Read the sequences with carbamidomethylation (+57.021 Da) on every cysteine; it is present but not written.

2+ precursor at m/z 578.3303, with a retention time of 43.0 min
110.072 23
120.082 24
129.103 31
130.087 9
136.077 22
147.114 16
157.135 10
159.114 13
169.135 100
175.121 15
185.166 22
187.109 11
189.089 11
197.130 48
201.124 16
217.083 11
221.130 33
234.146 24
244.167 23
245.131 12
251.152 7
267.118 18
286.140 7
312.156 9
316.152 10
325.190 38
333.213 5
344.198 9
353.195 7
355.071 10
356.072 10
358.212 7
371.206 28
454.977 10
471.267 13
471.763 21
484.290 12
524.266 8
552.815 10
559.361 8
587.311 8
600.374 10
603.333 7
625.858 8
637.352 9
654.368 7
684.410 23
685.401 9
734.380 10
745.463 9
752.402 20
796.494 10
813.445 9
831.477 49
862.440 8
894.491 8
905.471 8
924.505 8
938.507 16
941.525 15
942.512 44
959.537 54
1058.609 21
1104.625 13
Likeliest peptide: PVQFSLLHSK (99%)
Calculated mass: 1154.6448 Da; Precursor error: +1.1 ppm; Explained intensity: 57%; Bonds covered: 8 of 9; Protein's organism: Homo sapiens; Measured neutral mass: 1154.646 Da
Fragment annotation: 147.114 y1 | 234.146 y2 | 371.206 y3 | 484.290 y4 | 684.410 y6 | 831.477 y7 | 959.537 y8 | 1058.609 y9 | 197.130 b2 | 325.190 b3 | 129.103 y1-H2O | 130.087 y1-NH3 | 353.195 y3-H2O | 941.525 y8-H2O | 942.512 y8-NH3 | 471.267 y8-H2O++ | 471.763 y8-NH3++ | 654.368 b6-H2O | 169.135 a2 | 201.124 int(SL) | 251.152 int(LH) | 110.072 imm H | 120.082 imm F

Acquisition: Organism of origin: Homo sapiens. Fragmented using HCD.